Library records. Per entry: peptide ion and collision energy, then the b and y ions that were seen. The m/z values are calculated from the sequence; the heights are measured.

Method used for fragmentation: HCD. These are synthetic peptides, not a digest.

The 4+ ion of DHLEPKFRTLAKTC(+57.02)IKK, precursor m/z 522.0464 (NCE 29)
253.093|100 b2+,
147.113|87 y1+,
513.288|87 b13+++,
611.698|75 y15+++,
530.989|71 y13+++,
647.024|59 b16+++,
795.979|33 y13++,
619.338|28 b10++,
495.220|26 b4+,
366.177|25 b3+,
718.904|21 b12++,
325.189|19 y5++,
604.326|19 b15+++,
275.208|17 y2+,
649.370|12 y5+,
574.003|11 y14+++,
548.323|9 y4+,
479.605|9 b12+++

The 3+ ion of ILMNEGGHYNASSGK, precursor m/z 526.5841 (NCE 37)
726.342|100 y7+,
147.113|94 y1+,
204.134|92 y2+,
977.444|87 y10+,
227.175|81 b2+,
291.166|69 y3+,
563.278|64 y6+,
610.768|47 y12++,
676.288|45 y13++,
378.198|43 y4+,
863.401|36 y8+,
1106.486|25 y11+,
449.235|22 y5+,
432.204|21 y8++,
920.422|20 y9+,
553.747|18 y11++

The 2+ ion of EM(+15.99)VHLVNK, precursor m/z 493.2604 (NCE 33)
147.113|100 y1+,
261.156|32 y2+,
610.367|30 y5+,
305.687|19 y5++,
473.308|17 y4+,
360.224|17 y3+,
709.436|16 y6+,
277.085|10 b2+,
626.297|9 b5+,
513.213|8 b4+,
725.365|8 b6+,
839.408|7 b7+

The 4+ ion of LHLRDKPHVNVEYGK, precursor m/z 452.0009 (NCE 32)
564.637|100 y14+++,
518.951|55 y13+++,
367.198|39 y3+,
499.288|37 b8++,
204.134|37 y2+,
251.150|35 b2+,
709.352|34 y6+,
147.113|30 y1+,
719.899|23 b12++,
496.240|22 y4+,
595.309|21 y5+,
605.844|18 b10++,
404.232|17 b10+++,
366.217|17 b9+++,
655.378|16 b11++,
437.254|12 b11+++,
585.817|11 y10++,
480.269|11 b12+++,
333.195|10 b8+++,
481.256|9 y12+++,
808.420|8 y7+,
318.185|5 b5++,
404.714|4 y7++

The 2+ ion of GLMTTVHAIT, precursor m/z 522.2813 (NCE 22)
742.409|100 y7+,
873.450|85 y8+,
924.497|84 b9+,
120.066|74 y1+,
811.413|58 b8+,
437.229|57 y8++,
171.113|37 b2+,
462.752|29 b9++,
641.362|27 y6+,
406.210|21 b8++,
302.153|21 b3+,
540.314|16 y5+,
403.201|13 b4+,
441.246|13 y4+,
233.150|5 y2+,
370.692|4 b7++,
493.771|4 y9++

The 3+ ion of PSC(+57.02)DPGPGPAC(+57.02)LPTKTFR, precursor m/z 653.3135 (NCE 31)
749.430|100 y6+,
749.895|97 y14++,
460.150|58 b4+,
672.858|51 y12++,
768.298|32 b8+,
701.369|28 y13++,
185.092|25 b2+,
614.224|24 b6+,
595.821|21 y10++,
375.219|19 y6++,
175.119|18 y1+,
1022.545|18 y8+,
862.515|14 y7+,
652.378|11 y5+,
1190.635|11 y10+,
936.388|10 b10+,
887.424|9 y16++,
423.235|9 y3+,
345.123|8 b3+,
1093.582|7 y9+,
551.330|7 y4+,
624.332|7 y11++,
807.409|6 y15++,
1247.656|6 y11+,
1096.419|6 b11+,
547.295|5 y9++,
930.940|4 y17++,
892.411|4 b17++,
322.187|3 y2+,
511.776|3 y8++,
1401.731|3 y13+,
1344.709|3 y12+,
431.761|2 y7++,
557.202|2 b5+